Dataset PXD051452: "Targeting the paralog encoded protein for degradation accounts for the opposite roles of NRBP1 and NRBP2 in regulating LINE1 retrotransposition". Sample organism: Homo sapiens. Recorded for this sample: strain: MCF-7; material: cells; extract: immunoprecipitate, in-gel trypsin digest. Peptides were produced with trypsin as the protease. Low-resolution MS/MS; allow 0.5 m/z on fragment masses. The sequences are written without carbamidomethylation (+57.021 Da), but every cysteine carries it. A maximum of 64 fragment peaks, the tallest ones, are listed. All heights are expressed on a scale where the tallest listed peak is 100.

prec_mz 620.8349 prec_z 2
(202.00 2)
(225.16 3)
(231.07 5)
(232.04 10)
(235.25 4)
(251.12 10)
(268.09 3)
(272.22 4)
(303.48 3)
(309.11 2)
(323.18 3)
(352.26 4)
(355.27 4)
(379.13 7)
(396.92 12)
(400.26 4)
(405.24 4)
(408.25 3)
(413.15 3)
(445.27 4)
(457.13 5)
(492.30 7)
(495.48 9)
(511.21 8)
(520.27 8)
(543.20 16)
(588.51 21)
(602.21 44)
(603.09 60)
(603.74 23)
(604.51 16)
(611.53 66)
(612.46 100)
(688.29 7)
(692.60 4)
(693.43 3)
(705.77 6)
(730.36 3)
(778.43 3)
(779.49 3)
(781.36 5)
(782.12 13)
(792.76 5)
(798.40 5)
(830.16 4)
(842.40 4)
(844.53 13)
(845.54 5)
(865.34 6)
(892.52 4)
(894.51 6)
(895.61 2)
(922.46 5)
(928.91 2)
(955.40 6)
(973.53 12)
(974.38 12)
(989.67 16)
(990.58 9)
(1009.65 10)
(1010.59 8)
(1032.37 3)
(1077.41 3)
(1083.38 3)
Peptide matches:
1. [Delta:H(2)C(2)]-IKENGAAALDGR	highly likely
Modified residues: an acetaldehyde adduct on the N-terminus | Theoretical neutral mass: 1239.6571 Da | Explained intensity: 34% | Backbone bonds with an ion: 7 of 11 | Protein's organism: Homo sapiens | Residues whose order the peaks leave open: I1-K2, G5-A6, G11-R12
Matched peaks:
(202.00 2) = none
(225.16 3) = none
(231.07 5) = none
(232.04 10) = y2
(235.25 4) = none
(251.12 10) = b2-NH3
(268.09 3) = b2
(272.22 4) = none
(303.48 3) = none
(309.11 2) = none
(323.18 3) = none
(352.26 4) = none
(355.27 4) = none
(379.13 7) = b3-H2O
(396.92 12) = b3
(400.26 4) = none
(405.24 4) = none
(408.25 3) = none
(413.15 3) = none
(445.27 4) = none
(457.13 5) = none
(492.30 7) = none
(495.48 9) = none
(511.21 8) = b4
(520.27 8) = none
(543.20 16) = none
(588.51 21) = none
(602.21 44) = y6
(603.09 60) = none
(603.74 23) = none
(604.51 16) = none
(611.53 66) = p-H2O++
(612.46 100) = none
(688.29 7) = none
(692.60 4) = none
(693.43 3) = none
(705.77 6) = none
(730.36 3) = y8
(778.43 3) = none
(779.49 3) = none
(781.36 5) = b8
(782.12 13) = none
(792.76 5) = none
(798.40 5) = none
(830.16 4) = none
(842.40 4) = none
(844.53 13) = y9
(845.54 5) = y9 isotope
(865.34 6) = none
(892.52 4) = none
(894.51 6) = b9
(895.61 2) = b9 isotope
(922.46 5) = none
(928.91 2) = none
(955.40 6) = y10-H2O
(973.53 12) = y10
(974.38 12) = none
(989.67 16) = none
(990.58 9) = none
(1009.65 10) = b10
(1010.59 8) = b10 isotope
(1032.37 3) = none
(1077.41 3) = none
(1083.38 3) = none